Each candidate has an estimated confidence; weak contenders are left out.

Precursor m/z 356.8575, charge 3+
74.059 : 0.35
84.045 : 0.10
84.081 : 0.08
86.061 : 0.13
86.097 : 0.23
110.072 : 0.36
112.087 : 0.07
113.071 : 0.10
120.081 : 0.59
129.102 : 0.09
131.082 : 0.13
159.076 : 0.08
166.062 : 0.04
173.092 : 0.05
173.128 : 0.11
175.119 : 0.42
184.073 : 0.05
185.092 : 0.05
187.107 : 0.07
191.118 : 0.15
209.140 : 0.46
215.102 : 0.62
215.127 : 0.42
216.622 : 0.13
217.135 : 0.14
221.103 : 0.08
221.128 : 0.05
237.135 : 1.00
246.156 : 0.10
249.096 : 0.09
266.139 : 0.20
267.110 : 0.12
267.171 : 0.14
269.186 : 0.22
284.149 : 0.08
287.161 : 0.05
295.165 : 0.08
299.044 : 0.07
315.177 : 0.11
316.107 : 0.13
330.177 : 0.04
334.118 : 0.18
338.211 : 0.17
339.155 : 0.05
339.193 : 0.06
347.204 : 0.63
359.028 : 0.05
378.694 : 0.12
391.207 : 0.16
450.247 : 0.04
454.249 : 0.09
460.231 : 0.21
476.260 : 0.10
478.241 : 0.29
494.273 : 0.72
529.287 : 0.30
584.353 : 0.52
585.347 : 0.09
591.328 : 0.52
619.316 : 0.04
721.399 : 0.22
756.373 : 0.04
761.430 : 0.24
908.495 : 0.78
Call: HVPGSPFTAR [high]
Modified residues: none
Precursor mass error: -0.5 ppm
Share of listed intensity explained: 47%
Backbone bonds with an ion: 7 of 9
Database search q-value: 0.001
Species: Homo sapiens
Precursor neutral mass: 1067.551 Da
Residues whose order the peaks leave open: H1-V2, P3-G4
Peak assignments: {"b2": 237.14, "y4": 494.27, "y3": 347.20, "imm. F": 120.08, "y5": 591.33, "a2": 209.14, "y1": 175.12, "imm. H": 110.07, "imm. T": 74.06, "b5": 478.24, "b5-H2O": 460.23, "b4": 391.21, "y4-H2O": 476.26, "y2": 246.16, "imm. R-NH3": 112.09, "y5-H2O++": 287.16, "internal TA": 173.09, "internal SP": 185.09, "y3-NH3": 330.18, "a5": 450.25}

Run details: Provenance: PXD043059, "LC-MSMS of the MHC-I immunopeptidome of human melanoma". The origin of the sample is Homo sapiens. Sample conditions: extract: MHC class I immunoprecipitated peptides. Note that the peptides were measured with no protease digestion. Spectra were acquired on orbitrap.